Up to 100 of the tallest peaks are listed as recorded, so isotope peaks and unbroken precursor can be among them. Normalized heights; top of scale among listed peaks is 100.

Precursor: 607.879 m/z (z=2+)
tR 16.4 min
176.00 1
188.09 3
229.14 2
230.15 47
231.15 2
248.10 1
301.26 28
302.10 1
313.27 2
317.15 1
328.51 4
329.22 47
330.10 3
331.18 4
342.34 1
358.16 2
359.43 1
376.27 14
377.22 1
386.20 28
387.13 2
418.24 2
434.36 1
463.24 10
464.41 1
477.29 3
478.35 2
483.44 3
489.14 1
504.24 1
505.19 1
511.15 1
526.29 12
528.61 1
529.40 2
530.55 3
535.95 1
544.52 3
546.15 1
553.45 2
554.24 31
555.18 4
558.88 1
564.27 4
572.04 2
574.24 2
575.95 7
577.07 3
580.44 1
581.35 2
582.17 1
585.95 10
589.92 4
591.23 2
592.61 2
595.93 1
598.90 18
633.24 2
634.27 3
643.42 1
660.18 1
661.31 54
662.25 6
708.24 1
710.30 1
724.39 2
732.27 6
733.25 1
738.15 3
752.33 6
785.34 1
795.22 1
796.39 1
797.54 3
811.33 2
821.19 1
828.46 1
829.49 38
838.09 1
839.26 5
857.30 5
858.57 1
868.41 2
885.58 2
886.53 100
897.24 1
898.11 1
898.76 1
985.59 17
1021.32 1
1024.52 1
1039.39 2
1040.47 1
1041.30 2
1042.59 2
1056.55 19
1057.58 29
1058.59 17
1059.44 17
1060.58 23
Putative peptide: (tmt)-VGPAPTSK(tmt)
Confidence: near certain, 99%
Modifications: a TMT 6/10/11-plex tag on the N-terminus and a TMT 6/10/11-plex tag on K8
Backbone bonds with an ion: 7 of 7
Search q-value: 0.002
Source protein: Propionyl-CoA carboxylase alpha chain, mitochondrial (PCCA, P05165)
Location: 112-119
Protein's organism: Homo sapiens
Precursor neutral mass: 1213.743 Da
Specificity: one end was not made by the enzyme
Residues whose order the peaks leave open: none
Interpreted peaks:
a1 301.26
b1 329.22
y4(2+) 331.18
y1 376.27
y1 iso1 377.22
b2 386.20
b2 iso1 387.13
y2 463.24
y2 iso1 464.41
b3 483.44
a4 526.29
b4 554.24
b4 iso1 555.18
y3 564.27
prec-H2O(2+) 598.90
y4 661.31
y4 iso1 662.25
y5 732.27
y5 iso1 733.25
b6 752.33
y6 829.49
b7 839.26
y7-H2O 868.41
y7 886.53

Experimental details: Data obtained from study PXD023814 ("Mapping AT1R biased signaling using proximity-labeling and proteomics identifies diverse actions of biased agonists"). Organism of origin: Homo sapiens. Conditions of this sample: material: cells (streptavidin-enriched proximity-labeled proteins); genotype: doxycycline-inducible AT1R-APEX overexpression; extract: biotin-streptavidin enrichment; method: TMT multiplexed labeling, Orbitrap. Proteins were cut into peptides with trypsin. Fragmentation was done with CID. Expect fragment mass errors of up to 0.5 m/z.